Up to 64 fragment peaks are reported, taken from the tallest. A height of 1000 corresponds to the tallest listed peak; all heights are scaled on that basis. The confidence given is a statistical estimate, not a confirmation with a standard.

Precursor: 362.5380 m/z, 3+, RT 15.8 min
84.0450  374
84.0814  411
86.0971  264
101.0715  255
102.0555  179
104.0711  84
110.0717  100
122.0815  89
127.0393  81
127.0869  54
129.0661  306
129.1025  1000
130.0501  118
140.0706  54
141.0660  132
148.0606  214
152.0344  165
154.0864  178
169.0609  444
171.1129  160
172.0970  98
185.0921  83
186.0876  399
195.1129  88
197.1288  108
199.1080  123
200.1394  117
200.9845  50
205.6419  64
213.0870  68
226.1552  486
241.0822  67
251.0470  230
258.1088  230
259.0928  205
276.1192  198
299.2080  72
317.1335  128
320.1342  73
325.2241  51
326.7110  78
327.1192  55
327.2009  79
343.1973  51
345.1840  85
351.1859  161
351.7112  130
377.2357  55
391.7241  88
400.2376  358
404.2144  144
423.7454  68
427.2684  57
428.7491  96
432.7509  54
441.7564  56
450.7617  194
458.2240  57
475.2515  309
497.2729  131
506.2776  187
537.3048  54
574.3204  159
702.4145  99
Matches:
* GQTPKVAKQE	0.99
Elemental formula: C46H80N14O16 | Calculated mass: 1084.5877 Da | Cleavages seen: 8 of 9 | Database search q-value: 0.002 | Source protein: Ubiquitin-like FUBI-ribosomal protein eS30 fusion protein (FAU, P62861) | Position in protein: 88-97 | Observed mass: 1084.592 Da
Explained peaks: b2-NH3 (169.0609); imm. K-NH3 (84.0814); b2 (186.0876); imm. E-H2O (84.0450); y7++ (400.2376); y4 (475.2515); imm. Q (101.0715); y2-H2O (258.1088); y1 (148.0606); y2-NH3 (259.0928); y2 (276.1192); y8++ (450.7617); y9-NH3++ (506.2776); imm. E (102.0555); y5 (574.3204); y3 (404.2144); y6++ (351.7112); y1-H2O (130.0501); y6 (702.4145); y7-NH3++ (391.7241); TPK internal (327.2009); KVA internal (299.2080); VAKQ internal (427.2684); y4-NH3 (458.2240); y8-H2O++ (441.7564); PKV internal (325.2241); y6-NH3++ (343.1973)

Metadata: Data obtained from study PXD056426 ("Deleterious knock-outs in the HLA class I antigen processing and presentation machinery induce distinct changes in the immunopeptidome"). Sample organism: Homo sapiens. Sample details: strain: HAP1; material: cultured cells; extract: HLA class I immunopeptides (W6/32 immunoprecipitation). No protease step here; the peptides were measured undigested. MS/MS on Q Exactive HF, fragmentation by HCD.